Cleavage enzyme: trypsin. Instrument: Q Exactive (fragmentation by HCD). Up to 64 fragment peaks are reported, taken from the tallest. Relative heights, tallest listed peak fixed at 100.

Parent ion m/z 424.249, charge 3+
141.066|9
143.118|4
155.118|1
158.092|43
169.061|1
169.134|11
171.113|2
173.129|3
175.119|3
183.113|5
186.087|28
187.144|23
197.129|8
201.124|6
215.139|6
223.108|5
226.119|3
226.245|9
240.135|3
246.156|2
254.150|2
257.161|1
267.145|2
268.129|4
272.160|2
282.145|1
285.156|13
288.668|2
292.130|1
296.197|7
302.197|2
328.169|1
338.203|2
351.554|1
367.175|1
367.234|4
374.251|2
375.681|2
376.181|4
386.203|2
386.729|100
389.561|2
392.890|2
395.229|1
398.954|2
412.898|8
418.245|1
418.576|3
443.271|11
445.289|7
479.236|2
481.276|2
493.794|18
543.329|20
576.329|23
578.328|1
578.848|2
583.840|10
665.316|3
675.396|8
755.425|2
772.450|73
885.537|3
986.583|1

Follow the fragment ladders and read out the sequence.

Neutral precursor mass: 1269.725 Da, from m/z 424.249 at charge 3+.

Stepping through the y ions from the C-terminus, beginning from water plus a proton (19.018):
y1 175.119: +156.101 = R
y2 246.156: +71.037 = A
y3 374.251: +128.095 = K
y4 445.289: +71.038 = A
y5 576.329: +131.040 = M
y6 675.396: +99.067 = V
y7 772.450: +97.054 = P
y8 885.537: +113.087 = L/I
y9 986.583: +101.046 = T
Gap from the last y ion to MH+: 284.15 = a gap that fits Q + R (order open)

The b series goes from the N-terminus, and its starting value is a proton (1.007):
b2 186.087: +185.080 = a gap that fits A + N, or G + Q (order open)
b3 285.156: +99.069 = V
b4 386.203: +101.047 = T

Result: [185.080 Da]VTLPVMAKAR, incomplete where a mass is shown. Mass does not tell L from I, so L stands for either.

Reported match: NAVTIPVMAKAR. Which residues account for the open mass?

The gap of 185.080 is NA, calculated 185.080.
Total: 1269.723 Da calculated, 1269.725 Da from the precursor.

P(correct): 99%
Fragment ions:
y7++	386.729
y7	772.450
a2	158.092
b2	186.087
y5	576.329
internal-TI-CO	187.144
y10++	543.329
y9++	493.794
b3	285.156
y8++	443.271
internal-PV-CO	169.134
internal-PV	197.129
y6	675.396
y4	445.289
internal-TI	215.139
internal-VT	201.124
internal-VT-H2O	183.113
internal-AV-CO	143.118
b3-NH3	268.129
internal-VT-CO	173.129
precursor-NH3+++	418.576
y1	175.119
y8	885.537
internal-AV	171.113
y3	374.251
y5++	288.668
y11++	578.848
y2	246.156
internal-AVT	272.160
y7-NH3	755.425
b5-H2O	481.276
y6++	338.203
b4	386.203
internal-AVT-H2O	254.150
b3-H2O	267.145
b2-NH3	169.061
internal-PVM	328.169
precursor-H2O+++	418.245
a3	257.161
b6-H2O	578.328
y9	986.583